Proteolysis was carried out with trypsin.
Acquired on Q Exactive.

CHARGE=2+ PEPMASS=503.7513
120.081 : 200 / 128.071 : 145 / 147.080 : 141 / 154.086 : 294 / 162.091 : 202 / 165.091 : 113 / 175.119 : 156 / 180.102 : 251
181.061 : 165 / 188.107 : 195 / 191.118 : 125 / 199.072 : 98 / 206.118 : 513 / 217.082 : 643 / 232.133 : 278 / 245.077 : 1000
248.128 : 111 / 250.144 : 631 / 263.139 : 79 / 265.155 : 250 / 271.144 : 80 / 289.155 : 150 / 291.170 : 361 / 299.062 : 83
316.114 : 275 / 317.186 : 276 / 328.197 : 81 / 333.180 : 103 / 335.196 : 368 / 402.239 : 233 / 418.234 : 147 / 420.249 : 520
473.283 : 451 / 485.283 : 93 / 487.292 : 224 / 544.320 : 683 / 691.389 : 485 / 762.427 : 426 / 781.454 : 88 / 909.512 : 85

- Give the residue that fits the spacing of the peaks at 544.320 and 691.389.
  The interval measures 147.069 and matches phenylalanine (F), residue mass 147.068.

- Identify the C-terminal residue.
  Arginine, i.e. R.

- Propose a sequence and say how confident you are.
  {"DEAFAGAGLR": "99%"}

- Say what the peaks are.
  120.081 = immonium F; 175.119 = y1; 217.082 = a2; 245.077 = b2; 316.114 = b3; 328.197 = y3-NH3; 473.283 = y5; 544.320 = y6; 691.389 = y7; 762.427 = y8

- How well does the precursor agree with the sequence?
  Theory gives m/z 503.7513; the error is then +0.1 ppm.